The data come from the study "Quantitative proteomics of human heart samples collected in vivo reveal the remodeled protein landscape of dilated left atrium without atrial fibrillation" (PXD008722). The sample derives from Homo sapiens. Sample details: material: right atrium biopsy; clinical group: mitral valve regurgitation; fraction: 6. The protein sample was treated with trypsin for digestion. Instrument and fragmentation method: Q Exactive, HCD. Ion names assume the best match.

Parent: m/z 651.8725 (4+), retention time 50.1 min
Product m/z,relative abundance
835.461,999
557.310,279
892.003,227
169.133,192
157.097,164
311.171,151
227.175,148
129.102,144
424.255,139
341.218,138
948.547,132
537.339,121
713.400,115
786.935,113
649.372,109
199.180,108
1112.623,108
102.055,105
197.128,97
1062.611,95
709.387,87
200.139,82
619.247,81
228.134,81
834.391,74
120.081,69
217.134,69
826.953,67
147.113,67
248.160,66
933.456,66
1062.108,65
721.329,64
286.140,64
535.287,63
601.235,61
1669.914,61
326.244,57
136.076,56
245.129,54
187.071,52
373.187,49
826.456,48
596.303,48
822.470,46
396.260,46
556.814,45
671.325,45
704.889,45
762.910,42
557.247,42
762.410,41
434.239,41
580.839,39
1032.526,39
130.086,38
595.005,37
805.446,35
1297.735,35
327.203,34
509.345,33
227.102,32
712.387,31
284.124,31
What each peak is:
102.06,immonium E
120.08,immonium F
129.10,a2
130.09,y1-NH3
147.11,y1
157.10,b2
169.13,int(PV-CO)
187.07,int(GE)
197.13,int(PV)
199.18,int(LL-CO)
200.14,int(NL-CO)
217.13,int(PF-CO)
227.10,int(EP)
227.18,int(LL)
228.13,int(NL)
245.13,int(PF)
248.16,y2
284.12,int(GEP)
286.14,b3
311.17,int(PVN)
327.20,int(VNL)
341.22,int(NLL)
373.19,int(PFQ)
424.26,int(PVNL)
434.24,y3
535.29,y4
537.34,int(PVNLL)
556.81,y9++
557.31,y14+++
595.01,y15+++
596.30,b6
649.37,y11++
704.89,y12-NH3++
709.39,b7
713.40,y12++
762.41,y6
786.94,y13++
805.45,b8-NH3
822.47,b8
826.46,y14-H2O++
826.95,y14-NH3++
835.46,y14++
892.00,y15++
948.55,y16++
1062.11,y18++
1062.61,y18++ isotope
1112.62,y9
1297.74,y11
1669.91,y14
Match: VGEPVNLLIPFQGKPRPQVTWTK (prob. 0.99)
Calculated mass: 2603.4588 Da | Explained intensity: 87% | Bonds covered: 16 of 22 | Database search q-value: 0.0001 | Organism: Homo sapiens